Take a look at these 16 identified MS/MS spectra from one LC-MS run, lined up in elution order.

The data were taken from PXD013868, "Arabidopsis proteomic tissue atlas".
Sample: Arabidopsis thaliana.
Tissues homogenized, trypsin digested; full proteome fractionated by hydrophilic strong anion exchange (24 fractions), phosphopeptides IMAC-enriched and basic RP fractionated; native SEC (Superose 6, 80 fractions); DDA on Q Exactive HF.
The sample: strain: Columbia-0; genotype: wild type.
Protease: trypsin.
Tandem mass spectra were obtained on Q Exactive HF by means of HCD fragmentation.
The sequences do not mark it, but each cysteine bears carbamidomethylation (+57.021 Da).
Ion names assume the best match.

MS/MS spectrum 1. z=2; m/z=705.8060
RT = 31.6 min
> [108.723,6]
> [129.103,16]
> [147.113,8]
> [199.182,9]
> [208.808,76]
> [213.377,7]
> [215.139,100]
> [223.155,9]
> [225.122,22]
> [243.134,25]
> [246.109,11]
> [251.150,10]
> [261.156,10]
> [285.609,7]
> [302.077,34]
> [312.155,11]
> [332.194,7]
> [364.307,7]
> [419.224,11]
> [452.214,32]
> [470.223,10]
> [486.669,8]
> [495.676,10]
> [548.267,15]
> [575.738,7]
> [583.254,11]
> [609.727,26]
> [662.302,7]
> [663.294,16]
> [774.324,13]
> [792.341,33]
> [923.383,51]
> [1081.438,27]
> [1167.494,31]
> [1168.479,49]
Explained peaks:
ion	m/z
y1	147.113
y2	261.156
y3	332.194
y4	419.224
y5	548.267
y6	663.294
y7	792.341
y8	923.383
y10	1081.438
y11	1168.479
b2	243.134
y1-H2O	129.103
y7-H2O	774.324
y11-H2O++	575.738
b2-H2O	225.122
b3-H2O	312.155
b5-H2O	470.223
a2	215.139
int. SGT	246.109
Call: ELSGTMEN[+0.9840]ESANK
ID confidence: 99%
Calculated mass: 1409.5980 Da
Precursor error: -0.4 ppm
Matched intensity: 61%
Bonds covered: 10 of 12
Precursor neutral mass: 1409.597 Da

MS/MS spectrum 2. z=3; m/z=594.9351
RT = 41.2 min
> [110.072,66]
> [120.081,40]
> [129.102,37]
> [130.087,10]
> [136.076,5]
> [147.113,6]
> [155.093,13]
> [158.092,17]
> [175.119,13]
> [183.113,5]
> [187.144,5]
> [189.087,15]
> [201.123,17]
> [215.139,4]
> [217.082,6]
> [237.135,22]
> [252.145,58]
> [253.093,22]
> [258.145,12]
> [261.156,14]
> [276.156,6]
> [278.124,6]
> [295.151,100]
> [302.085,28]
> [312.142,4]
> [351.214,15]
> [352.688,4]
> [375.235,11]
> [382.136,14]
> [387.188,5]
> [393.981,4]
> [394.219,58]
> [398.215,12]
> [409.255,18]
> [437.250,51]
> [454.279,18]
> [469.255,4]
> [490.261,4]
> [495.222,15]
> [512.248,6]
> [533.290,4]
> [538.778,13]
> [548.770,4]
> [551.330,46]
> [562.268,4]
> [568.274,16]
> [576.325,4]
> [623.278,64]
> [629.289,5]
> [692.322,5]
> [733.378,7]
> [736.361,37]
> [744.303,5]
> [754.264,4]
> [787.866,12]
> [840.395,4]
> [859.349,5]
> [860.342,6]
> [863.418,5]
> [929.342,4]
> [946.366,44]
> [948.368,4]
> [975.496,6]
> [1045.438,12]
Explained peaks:
ion	m/z
y1	147.113
y2	261.156
y3	398.215
y4	469.255
y5	629.289
y6	744.303
y8	946.366
y9	1045.438
b2	253.093
b3	382.136
b4	495.222
b5	623.278
b5++	312.142
b6	736.361
y1-H2O	129.102
y1-NH3	130.087
y8-NH3	929.342
immonium H	110.072
Call: DHELQIVSDDCAHNK isolated at M+2
ID confidence: 99%
Calculated mass: 1779.7846 Da
Matched intensity: 35%
Bonds covered: 12 of 14
Precursor neutral mass: 1781.783 Da (M+2 peak)

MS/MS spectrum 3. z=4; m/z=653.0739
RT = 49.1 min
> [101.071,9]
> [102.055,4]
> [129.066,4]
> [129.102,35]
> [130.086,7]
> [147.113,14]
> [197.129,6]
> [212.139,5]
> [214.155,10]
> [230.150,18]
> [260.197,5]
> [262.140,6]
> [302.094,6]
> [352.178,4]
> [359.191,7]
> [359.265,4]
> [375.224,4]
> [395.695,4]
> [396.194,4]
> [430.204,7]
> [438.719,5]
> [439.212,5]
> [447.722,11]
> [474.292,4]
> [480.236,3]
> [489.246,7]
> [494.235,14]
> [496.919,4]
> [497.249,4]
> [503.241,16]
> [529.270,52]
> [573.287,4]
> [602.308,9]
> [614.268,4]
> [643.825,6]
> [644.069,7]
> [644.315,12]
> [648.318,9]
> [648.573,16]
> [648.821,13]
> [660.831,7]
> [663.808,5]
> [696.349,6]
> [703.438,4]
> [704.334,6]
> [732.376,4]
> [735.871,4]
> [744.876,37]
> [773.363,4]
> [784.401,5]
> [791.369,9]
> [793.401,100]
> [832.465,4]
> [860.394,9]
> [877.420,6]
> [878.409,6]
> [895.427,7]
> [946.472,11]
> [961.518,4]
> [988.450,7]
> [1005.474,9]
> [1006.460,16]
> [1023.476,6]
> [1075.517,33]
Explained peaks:
ion	m/z
y1	147.113
y2	260.197
y3	359.265
y6	703.438
y8	961.518
y11++	660.831
y12++	696.349
y13++	744.876
y13+++	496.919
y14++	793.401
y14+++	529.270
b9	895.427
y1-H2O	129.102
y1-NH3	130.086
y13-H2O++	735.871
y14-H2O++	784.401
b7-NH3	704.334
b7-H2O++	352.178
b8-NH3	791.369
b8-H2O++	395.695
b9-H2O	877.420
b9-H2O++	439.212
b10-H2O	1005.474
b10-NH3	1006.460
b10-H2O++	503.241
a1	101.071
a2	214.155
prec-H2O++++	648.318
prec-NH3++++	648.573
immonium E	102.055
b8-H2O++ M+1	396.194
y13+++ M+1	497.249
prec-NH3++++ M+1	648.821
Call: QLLDHGGSSQPPATEEEESKEVIK isolated at M+1
ID confidence: 90%
Calculated mass: 2607.2664 Da
Matched intensity: 65%
Bonds covered: 10 of 23
Precursor neutral mass: 2608.266 Da (M+1 peak)

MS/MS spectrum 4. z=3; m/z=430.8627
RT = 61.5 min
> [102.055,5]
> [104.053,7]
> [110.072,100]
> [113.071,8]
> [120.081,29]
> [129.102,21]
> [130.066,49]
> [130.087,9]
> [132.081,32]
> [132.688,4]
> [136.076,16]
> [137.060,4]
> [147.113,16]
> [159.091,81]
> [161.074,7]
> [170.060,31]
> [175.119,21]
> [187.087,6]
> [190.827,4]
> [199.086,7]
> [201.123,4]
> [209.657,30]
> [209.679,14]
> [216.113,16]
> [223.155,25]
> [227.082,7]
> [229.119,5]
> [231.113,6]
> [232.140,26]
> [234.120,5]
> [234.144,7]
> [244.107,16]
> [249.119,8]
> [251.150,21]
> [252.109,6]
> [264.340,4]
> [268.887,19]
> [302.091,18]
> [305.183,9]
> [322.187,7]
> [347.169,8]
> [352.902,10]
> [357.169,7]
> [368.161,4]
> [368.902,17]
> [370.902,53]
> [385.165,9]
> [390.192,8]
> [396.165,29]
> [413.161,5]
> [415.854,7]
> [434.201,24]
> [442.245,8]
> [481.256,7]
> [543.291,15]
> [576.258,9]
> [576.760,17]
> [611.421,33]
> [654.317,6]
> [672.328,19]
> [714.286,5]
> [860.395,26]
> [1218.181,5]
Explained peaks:
ion	m/z
y1	147.113
y2	234.144
y3	305.183
y4	442.245
y5	543.291
y6	672.328
y8	860.395
b2	244.107
y1-H2O	129.102
y1-NH3	130.087
y6-H2O	654.317
a2	216.113
immonium E	102.055
immonium M	104.053
immonium H	110.072
immonium W	159.091
Call: WGWGMETHASK isolated at M+1
ID confidence: 99%
Calculated mass: 1288.5659 Da
Matched intensity: 35%
Bonds covered: 8 of 10
Precursor neutral mass: 1289.566 Da (M+1 peak)

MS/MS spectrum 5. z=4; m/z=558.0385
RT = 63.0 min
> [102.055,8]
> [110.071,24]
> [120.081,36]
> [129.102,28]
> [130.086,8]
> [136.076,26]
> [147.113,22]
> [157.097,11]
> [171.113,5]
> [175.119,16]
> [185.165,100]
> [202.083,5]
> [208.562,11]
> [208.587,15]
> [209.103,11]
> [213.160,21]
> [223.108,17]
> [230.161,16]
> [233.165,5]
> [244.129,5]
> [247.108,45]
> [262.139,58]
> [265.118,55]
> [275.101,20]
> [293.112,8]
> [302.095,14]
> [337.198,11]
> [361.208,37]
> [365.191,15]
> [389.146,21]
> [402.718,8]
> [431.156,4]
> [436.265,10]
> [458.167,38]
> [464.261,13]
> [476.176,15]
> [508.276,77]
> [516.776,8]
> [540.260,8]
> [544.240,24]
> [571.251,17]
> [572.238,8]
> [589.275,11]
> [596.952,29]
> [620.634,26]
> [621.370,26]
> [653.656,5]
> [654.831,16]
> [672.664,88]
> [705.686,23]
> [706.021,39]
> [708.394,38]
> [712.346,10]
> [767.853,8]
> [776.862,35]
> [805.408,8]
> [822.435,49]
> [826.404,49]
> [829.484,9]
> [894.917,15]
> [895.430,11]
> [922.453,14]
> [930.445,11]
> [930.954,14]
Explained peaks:
ion	m/z
y1	175.119
y3++	230.161
y8++	516.776
y10++	654.831
y11++	712.346
y12++	776.862
y13++	826.404
y14+++	596.952
y15++	930.445
y15+++	620.634
y16+++	653.656
y17+++	672.664
y18+++	705.686
b2	213.160
y12-H2O++	767.853
a2	185.165
int. GVAH	365.191
immonium E	102.055
immonium H	110.071
immonium F	120.081
y18+++ M+1	706.021
y15++ M+1	930.954
Call: IVGVAHVEDFESIEEDKRR isolated at M+1
ID confidence: 99%
Calculated mass: 2227.1233 Da
Matched intensity: 41%
Bonds covered: 12 of 18
Precursor neutral mass: 2228.125 Da (M+1 peak)

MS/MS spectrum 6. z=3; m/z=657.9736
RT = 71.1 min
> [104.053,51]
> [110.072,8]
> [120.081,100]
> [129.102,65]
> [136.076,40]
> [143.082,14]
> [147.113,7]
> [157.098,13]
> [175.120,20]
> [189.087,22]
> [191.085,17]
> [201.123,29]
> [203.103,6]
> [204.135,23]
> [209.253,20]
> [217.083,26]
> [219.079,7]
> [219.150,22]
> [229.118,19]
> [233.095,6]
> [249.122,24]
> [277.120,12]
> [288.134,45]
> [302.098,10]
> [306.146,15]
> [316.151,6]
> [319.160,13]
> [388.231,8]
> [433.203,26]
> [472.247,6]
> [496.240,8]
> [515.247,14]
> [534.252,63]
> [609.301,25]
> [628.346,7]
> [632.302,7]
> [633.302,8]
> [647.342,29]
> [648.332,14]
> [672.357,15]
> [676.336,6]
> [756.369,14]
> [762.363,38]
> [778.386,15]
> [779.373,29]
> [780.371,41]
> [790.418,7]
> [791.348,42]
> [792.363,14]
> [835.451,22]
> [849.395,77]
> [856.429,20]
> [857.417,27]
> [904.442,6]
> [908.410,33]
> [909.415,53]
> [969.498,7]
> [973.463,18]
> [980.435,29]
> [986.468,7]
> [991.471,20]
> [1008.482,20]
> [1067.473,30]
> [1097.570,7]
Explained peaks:
ion	m/z
y1	147.113
y2	204.135
y3	319.160
y4	433.203
y5	534.252
y6	647.342
y7	762.363
y8	849.395
y9	980.435
y10	1067.473
b2	277.120
b6	676.336
b7	791.348
b8	904.442
b9	991.471
b9++	496.240
y1-H2O	129.102
b9-H2O	973.463
a2	249.122
a6	648.332
int. GV	157.098
int. SM-CO	191.085
int. IS	201.123
int. SM	219.079
int. DI	229.118
int. DIS	316.151
immonium M	104.053
immonium F	120.081
Call: FEKDGVDISMSDITNDGK isolated at M+1
ID confidence: 99%
Calculated mass: 1969.8939 Da
Matched intensity: 55%
Bonds covered: 13 of 17
Precursor neutral mass: 1970.899 Da (M+1 peak)

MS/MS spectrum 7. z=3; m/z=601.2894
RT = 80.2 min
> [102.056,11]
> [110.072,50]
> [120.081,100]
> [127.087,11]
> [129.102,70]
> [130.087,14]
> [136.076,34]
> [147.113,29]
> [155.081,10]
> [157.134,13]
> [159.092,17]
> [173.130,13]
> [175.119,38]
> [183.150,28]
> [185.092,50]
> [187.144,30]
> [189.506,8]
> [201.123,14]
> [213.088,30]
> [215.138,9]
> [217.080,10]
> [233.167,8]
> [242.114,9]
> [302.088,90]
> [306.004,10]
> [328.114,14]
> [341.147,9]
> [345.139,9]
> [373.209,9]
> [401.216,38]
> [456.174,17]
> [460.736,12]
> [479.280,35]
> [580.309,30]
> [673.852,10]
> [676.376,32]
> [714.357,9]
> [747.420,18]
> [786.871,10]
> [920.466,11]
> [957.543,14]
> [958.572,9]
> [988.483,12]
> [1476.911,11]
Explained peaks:
ion	m/z
y1	175.119
y3	401.216
y5	676.376
y6	747.420
y8	957.543
y8++	479.280
y10++	580.309
b2	213.088
b3	328.114
b4	456.174
a2	185.092
int. PDQ	341.147
immonium E	102.056
immonium F	120.081
immonium W	159.092
Call: DPDQWSDPLAFKPER isolated at M+1
ID confidence: 99%
Calculated mass: 1799.8479 Da
Matched intensity: 45%
Bonds covered: 9 of 14
Precursor neutral mass: 1800.846 Da (M+1 peak)

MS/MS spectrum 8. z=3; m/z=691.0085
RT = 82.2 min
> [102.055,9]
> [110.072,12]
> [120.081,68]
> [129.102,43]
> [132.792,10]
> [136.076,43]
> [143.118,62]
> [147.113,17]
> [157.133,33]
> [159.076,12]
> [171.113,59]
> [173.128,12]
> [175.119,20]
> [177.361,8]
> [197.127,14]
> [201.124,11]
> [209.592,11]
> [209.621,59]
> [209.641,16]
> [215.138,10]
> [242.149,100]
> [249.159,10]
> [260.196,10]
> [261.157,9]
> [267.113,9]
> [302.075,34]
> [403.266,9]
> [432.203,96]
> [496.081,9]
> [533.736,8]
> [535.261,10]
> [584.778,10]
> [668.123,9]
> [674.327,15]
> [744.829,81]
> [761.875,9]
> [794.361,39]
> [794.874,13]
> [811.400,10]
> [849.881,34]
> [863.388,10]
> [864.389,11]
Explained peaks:
ion	m/z
y1	175.119
y3	432.203
y5	674.327
y12++	744.829
y13++	794.361
b2	171.113
b3	242.149
y14-NH3++	849.881
a2	143.118
immonium E	102.055
immonium H	110.072
immonium Y	136.076
Call: GIAIQVGLNDYDHLEPCR isolated at M+1
ID confidence: 90%
Calculated mass: 2069.0000 Da
Matched intensity: 53%
Bonds covered: 7 of 17
Precursor neutral mass: 2070.004 Da (M+1 peak)

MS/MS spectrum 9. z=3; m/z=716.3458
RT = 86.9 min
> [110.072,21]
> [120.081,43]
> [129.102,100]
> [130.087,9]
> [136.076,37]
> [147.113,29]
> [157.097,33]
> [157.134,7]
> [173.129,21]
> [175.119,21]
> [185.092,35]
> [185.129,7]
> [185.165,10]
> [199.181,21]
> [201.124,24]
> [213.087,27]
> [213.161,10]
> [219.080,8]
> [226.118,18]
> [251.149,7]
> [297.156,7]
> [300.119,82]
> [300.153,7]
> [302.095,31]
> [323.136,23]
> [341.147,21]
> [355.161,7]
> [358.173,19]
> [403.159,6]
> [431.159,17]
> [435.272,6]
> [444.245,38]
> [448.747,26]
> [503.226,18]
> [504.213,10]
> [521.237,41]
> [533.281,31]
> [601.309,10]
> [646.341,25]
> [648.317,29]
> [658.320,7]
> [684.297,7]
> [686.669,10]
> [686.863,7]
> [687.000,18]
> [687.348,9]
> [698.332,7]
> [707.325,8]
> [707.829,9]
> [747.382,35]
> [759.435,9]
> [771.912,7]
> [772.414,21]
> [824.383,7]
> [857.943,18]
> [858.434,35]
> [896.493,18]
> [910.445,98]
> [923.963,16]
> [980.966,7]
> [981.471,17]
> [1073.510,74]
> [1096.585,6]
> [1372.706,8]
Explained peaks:
ion	m/z
y1	147.113
y4	444.245
y6	646.341
y7	759.435
y8	896.493
y8++	448.747
y10	1096.585
y12	1372.706
y12++	686.863
y14++	771.912
y16++	857.943
y18++	980.966
y19+++	686.669
b2	185.092
b3	300.119
b4	431.159
y1-H2O	129.102
y1-NH3	130.087
a2	157.097
int. GIE	300.153
immonium H	110.072
immonium F	120.081
y19+++ M+1	687.000
y14++ M+1	772.414
y18++ M+1	981.471
Call: SPDMGDGIEFSIHITTPAEK isolated at M+2
ID confidence: 99%
Calculated mass: 2144.0096 Da
Matched intensity: 44%
Bonds covered: 12 of 19
Precursor neutral mass: 2146.016 Da (M+2 peak)

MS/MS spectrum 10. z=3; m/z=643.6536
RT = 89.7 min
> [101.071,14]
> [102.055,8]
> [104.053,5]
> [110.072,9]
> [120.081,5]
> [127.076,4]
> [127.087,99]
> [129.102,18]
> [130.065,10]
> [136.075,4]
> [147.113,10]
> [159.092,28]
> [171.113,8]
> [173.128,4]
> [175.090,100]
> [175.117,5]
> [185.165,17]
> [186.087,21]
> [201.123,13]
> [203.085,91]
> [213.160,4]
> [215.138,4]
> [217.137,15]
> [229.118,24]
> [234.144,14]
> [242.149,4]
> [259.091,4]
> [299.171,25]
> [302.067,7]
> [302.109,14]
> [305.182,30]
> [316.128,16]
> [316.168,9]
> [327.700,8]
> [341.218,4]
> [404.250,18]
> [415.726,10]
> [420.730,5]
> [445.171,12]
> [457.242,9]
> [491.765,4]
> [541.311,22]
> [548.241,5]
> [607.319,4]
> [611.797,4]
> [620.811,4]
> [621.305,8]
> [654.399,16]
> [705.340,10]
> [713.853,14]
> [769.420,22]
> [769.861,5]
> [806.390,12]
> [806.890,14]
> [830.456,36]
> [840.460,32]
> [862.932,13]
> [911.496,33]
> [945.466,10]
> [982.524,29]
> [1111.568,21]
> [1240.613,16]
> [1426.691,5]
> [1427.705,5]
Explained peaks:
ion	m/z
y1	147.113
y2	234.144
y3	305.182
y4	404.250
y5	541.311
y6	654.399
y6++	327.700
y7	769.420
y8	840.460
y8++	420.730
y9	911.496
y10	982.524
y10++	491.765
y11	1111.568
y12	1240.613
y12++	620.811
y13	1426.691
y13++	713.853
y15++	806.390
y16++	862.932
b2	203.085
b3	316.168
y1-H2O	129.102
y12-H2O++	611.797
y13-NH3++	705.340
a2	175.090
int. LG	171.113
int. GQ	186.087
int. DL-CO	201.123
int. DL	229.118
int. EE	259.091
int. LGQ	299.171
int. WE	316.128
int. WEE	445.171
immonium Q	101.071
immonium E	102.055
immonium M	104.053
immonium H	110.072
immonium W	159.092
y15++ M+1	806.890
y13 M+1	1427.705
Call: AMLGQWEEAAADLHVASK isolated at M+2
ID confidence: 99%
Calculated mass: 1925.9305 Da
Matched intensity: 73%
Bonds covered: 15 of 17
Precursor neutral mass: 1927.939 Da (M+2 peak)

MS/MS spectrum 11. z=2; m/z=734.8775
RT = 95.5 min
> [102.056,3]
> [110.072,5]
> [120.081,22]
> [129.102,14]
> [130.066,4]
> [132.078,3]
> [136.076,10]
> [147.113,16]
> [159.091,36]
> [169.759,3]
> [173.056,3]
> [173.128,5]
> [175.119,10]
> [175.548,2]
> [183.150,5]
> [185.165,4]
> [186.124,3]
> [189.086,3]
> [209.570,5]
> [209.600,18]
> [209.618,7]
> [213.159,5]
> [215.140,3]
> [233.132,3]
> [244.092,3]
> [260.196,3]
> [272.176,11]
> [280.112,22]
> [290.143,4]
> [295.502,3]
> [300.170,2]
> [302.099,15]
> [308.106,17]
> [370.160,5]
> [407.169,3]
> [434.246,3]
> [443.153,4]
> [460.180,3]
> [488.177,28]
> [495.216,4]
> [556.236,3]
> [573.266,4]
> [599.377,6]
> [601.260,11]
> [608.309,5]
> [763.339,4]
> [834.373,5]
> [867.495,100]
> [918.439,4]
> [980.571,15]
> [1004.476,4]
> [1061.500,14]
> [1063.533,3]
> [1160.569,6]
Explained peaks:
ion	m/z
y1	147.113
y2	260.196
y5	599.377
y8	867.495
y8++	434.246
y9	980.571
b2	173.056
b3	302.099
b4	488.177
b5	601.260
y1-H2O	129.102
a4	460.180
a5	573.266
int. WL-CO	272.176
int. WL	300.170
int. PGNPE	495.216
immonium E	102.056
immonium W	159.091
Call: DGEWLPGNPELLK isolated at M+1
ID confidence: 99%
Calculated mass: 1466.7405 Da
Matched intensity: 55%
Bonds covered: 7 of 12
Precursor neutral mass: 1467.740 Da (M+1 peak)

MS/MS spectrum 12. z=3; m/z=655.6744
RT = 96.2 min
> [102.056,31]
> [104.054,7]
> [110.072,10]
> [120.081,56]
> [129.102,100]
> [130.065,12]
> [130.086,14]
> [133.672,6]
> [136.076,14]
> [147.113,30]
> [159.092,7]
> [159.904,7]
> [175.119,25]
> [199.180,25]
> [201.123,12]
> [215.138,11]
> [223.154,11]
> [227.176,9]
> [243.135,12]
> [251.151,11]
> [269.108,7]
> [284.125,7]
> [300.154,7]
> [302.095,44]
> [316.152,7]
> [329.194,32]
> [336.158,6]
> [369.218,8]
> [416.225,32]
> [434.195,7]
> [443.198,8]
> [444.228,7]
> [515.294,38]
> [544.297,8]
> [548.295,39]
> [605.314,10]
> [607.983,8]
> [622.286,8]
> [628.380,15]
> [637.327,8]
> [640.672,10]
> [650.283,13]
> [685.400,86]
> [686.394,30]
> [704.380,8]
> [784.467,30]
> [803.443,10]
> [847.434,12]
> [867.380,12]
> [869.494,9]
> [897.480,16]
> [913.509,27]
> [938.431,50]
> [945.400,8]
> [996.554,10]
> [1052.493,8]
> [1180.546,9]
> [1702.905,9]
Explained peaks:
ion	m/z
y1	175.119
y3	329.194
y4	416.225
y5	515.294
y6	628.380
y7	685.400
y8	784.467
y9	913.509
b7	867.380
b7++	434.195
b8	938.431
b10	1180.546
int. LDA	300.154
immonium E	102.056
immonium M	104.054
immonium H	110.072
Call: HPLMCLDAIEVGIVSGPR isolated at M+1
ID confidence: 99%
Calculated mass: 1963.0019 Da
Matched intensity: 39%
Bonds covered: 10 of 17
Precursor neutral mass: 1964.001 Da (M+1 peak)

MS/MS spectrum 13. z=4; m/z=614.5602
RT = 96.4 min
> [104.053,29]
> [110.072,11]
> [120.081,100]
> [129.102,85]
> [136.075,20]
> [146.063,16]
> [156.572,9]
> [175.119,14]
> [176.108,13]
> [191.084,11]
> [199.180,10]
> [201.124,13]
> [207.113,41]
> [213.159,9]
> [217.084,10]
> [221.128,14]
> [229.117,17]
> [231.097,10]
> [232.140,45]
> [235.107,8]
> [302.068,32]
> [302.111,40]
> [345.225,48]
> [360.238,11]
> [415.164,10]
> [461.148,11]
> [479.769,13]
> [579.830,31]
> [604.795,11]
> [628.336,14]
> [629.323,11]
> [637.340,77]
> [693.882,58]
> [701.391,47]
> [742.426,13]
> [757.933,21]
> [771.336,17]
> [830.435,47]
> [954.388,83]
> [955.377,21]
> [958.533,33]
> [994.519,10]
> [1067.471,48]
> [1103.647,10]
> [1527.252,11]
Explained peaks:
ion	m/z
y1	175.119
y2	232.140
y3	345.225
y6	701.391
y7	830.435
y8	958.533
y8++	479.769
y10++	579.830
y11++	637.340
y12++	693.882
b8	954.388
b9	1067.471
y11-H2O++	628.336
int. SI	201.124
int. SF-CO	207.113
int. DI	229.117
int. TE	231.097
int. SF	235.107
int. TEDD	461.148
immonium M	104.053
immonium F	120.081
Call: KMSFTEDDIIDSIKEENLIGR isolated at M+2
ID confidence: 99%
Calculated mass: 2452.2156 Da
Matched intensity: 65%
Bonds covered: 10 of 20
Precursor neutral mass: 2454.212 Da (M+2 peak)

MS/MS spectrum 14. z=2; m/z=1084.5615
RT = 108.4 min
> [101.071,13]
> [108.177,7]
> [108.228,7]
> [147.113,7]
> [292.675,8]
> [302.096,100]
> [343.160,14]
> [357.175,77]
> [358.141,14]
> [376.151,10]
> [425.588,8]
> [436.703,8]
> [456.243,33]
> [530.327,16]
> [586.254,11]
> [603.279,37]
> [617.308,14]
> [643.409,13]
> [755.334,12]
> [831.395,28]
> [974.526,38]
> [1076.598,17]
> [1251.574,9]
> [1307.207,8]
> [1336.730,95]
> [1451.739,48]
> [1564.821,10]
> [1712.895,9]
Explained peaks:
ion	m/z
y1	147.113
y5	530.327
y6	643.409
y10	1076.598
y12	1336.730
y13	1451.739
y14	1564.821
b3	357.175
b4	456.243
b5	603.279
b7	831.395
b5-NH3	586.254
int. DQV	343.160
int. M[+15.9949]LD	376.151
immonium Q	101.071
Call: LDQVM[+15.9949]LDPYGNYVIQAALK isolated at M+1
ID confidence: 99%
Calculated mass: 2166.1031 Da
Matched intensity: 64%
Bonds covered: 9 of 18
Precursor neutral mass: 2167.108 Da (M+1 peak)

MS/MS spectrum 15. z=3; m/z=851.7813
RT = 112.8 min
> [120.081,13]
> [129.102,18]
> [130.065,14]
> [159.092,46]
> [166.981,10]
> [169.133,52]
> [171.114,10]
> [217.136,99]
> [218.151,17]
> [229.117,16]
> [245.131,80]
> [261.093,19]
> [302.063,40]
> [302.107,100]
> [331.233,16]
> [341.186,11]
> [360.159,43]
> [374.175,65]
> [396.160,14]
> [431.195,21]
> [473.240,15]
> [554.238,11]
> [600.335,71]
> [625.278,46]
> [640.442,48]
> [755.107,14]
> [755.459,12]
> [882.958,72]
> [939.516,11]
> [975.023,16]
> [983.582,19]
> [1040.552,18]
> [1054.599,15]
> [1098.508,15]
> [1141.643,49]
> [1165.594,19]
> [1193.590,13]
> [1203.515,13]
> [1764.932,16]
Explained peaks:
ion	m/z
y5	600.335
y10	1193.590
y15	1764.932
y15++	882.958
y16++	939.516
y17++	975.023
y18++	1040.552
b2	245.131
b3	374.175
b4	473.240
y1-H2O	129.102
a2	217.136
int. EV	229.117
int. ME	261.093
int. MEV	360.159
int. EVMA	431.195
immonium F	120.081
Call: IMEVMAIPFLTIHENNVPINEK isolated at M+1
ID confidence: 90%
Calculated mass: 2551.3179 Da
Matched intensity: 50%
Bonds covered: 8 of 21
Precursor neutral mass: 2552.322 Da (M+1 peak)

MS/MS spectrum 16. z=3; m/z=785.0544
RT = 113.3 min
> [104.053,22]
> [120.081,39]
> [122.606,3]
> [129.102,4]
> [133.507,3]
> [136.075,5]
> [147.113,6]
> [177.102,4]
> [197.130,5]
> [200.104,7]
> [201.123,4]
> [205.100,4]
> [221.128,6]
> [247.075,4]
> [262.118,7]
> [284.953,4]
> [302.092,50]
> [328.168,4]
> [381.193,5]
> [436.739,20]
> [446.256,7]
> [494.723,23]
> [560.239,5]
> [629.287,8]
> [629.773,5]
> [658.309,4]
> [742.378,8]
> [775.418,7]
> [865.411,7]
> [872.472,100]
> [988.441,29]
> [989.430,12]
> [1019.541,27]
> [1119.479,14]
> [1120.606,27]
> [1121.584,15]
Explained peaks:
ion	m/z
y1	147.113
y4	446.256
y7	775.418
y8	872.472
y8++	436.739
y9	1019.541
b2	200.104
b6	629.287
b7	742.378
b9	988.441
b9++	494.723
b10	1119.479
b10++	560.239
y1-H2O	129.102
b12-H2O++	658.309
int. TV	201.123
int. MD	247.075
immonium M	104.053
immonium F	120.081
Call: AQDKDALMDMLTFPTVEDAIK isolated at M+1
ID confidence: 99%
Calculated mass: 2351.1389 Da
Matched intensity: 67%
Bonds covered: 10 of 20
Precursor neutral mass: 2352.141 Da (M+1 peak)